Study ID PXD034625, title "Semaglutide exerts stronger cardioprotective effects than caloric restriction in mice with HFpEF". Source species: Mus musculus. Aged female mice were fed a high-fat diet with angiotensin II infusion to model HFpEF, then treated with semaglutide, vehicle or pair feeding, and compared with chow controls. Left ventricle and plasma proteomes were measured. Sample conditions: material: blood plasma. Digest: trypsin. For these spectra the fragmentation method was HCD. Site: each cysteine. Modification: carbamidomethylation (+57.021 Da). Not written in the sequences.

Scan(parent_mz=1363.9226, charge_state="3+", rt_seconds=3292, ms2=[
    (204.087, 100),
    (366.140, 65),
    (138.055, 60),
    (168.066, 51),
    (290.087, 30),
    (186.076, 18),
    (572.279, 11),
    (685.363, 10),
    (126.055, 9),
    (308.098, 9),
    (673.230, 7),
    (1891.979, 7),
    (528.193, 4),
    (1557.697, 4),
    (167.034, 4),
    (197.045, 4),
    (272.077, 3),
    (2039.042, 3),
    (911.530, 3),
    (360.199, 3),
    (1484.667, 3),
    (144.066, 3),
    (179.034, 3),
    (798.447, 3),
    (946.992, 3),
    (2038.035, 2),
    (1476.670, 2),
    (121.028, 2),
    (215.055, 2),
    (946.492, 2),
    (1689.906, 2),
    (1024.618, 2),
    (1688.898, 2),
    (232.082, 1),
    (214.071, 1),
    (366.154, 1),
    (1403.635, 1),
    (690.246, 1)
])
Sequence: YTGN(+2399.84)ASALLILPDQGR as its M+1 isotope (prob. 0.90)
Mods: an N-glycan of composition HexNAc4Hex7Fuc1NeuGc1 on N4
Matched intensity: 89%
Bond coverage: 6 of 15
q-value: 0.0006
Protein match: Serine protease inhibitor A3K (Serpina3k, P07759)
Location: 267-282
Organism: Mus musculus
Precursor neutral mass: 4088.746 Da (M+1 peak)
Order taken from the database: Y1-A7, P12-D13, Q14-R16
Labelled peaks: ox HexNAc fragment (138.055); ox HexNAc fragment (144.066); ox HexNAc-2H2O (168.066); ox HexNAc-H2O (186.076); ox HexNAc (204.087); ox NeuGc-H2O (290.087); ox NeuGc (308.098); y3 (360.199); ox HexHexNAc (366.140); ox Hex2HexNAc (528.193); y5 (572.279); y6 (685.363); y7 (798.447); y8 (911.530); Y1(2+) (946.492); Y1(2+) isotope (946.992); y9 (1024.618); Y0 (1688.898); Y0 isotope (1689.906); Y1 (1891.979); Y1+Fuc (2038.035); Y1+Fuc isotope (2039.042)